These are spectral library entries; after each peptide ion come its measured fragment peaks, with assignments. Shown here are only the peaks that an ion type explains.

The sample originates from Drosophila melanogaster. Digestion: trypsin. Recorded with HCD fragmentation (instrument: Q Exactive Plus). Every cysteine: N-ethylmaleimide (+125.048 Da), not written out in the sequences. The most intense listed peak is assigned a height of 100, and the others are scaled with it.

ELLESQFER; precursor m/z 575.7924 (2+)
[84.045:8] immonium E-H2O | [86.097:100] immonium L/I | [101.071:4] immonium Q | [102.055:10] a1 | [120.081:18] immonium F | [175.119:11] y1 | [199.181:5] int LL-CO | [215.139:41] a2 |
[225.123:8] b2-H2O | [227.175:3] int LL | [243.134:36] b2 | [304.162:4] y2 | [338.208:9] b3-H2O | [356.218:3] b3 | [445.722:4] y7-H2O^2 | [451.230:11] y3 |
[579.288:8] y4 | [666.321:41] y5 | [777.350:5] y6-H2O | [795.363:35] y6 | [908.447:26] y7
ID confidence: firm, 99%